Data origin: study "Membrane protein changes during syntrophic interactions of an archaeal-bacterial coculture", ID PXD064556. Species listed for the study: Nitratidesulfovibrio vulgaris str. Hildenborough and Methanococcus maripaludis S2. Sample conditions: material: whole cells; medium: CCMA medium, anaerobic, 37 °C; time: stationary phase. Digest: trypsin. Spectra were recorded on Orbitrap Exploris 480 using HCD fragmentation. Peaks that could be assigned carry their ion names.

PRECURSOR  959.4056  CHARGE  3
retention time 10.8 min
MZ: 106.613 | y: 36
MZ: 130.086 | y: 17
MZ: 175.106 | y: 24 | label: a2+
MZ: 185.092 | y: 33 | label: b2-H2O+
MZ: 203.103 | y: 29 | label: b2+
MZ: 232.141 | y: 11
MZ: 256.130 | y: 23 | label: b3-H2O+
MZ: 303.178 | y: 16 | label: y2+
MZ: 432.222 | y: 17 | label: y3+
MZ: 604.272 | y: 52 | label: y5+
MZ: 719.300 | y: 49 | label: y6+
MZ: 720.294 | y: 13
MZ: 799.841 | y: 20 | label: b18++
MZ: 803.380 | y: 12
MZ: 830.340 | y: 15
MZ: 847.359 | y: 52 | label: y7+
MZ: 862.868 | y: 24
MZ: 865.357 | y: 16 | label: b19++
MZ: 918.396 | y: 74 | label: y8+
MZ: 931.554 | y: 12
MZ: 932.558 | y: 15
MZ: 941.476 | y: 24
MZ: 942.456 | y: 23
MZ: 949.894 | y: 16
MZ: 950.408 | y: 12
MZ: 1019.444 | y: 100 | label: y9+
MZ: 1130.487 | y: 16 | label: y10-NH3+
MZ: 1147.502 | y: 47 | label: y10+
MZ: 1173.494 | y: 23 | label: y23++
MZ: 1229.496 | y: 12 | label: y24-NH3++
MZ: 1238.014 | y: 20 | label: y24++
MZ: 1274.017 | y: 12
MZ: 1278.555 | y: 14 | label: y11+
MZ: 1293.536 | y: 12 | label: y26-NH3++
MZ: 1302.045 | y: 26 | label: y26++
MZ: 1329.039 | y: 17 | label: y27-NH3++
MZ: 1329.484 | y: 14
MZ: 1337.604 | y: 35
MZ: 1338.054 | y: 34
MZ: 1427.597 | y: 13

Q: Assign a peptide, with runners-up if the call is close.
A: TTAGAEGASAHEDTGAGNMQTAQDGDEQR (confident, 99%)

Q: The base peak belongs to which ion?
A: It is y9+ at m/z 1019.444: the last 9 residues (TAQDGDEQR), charge 1+.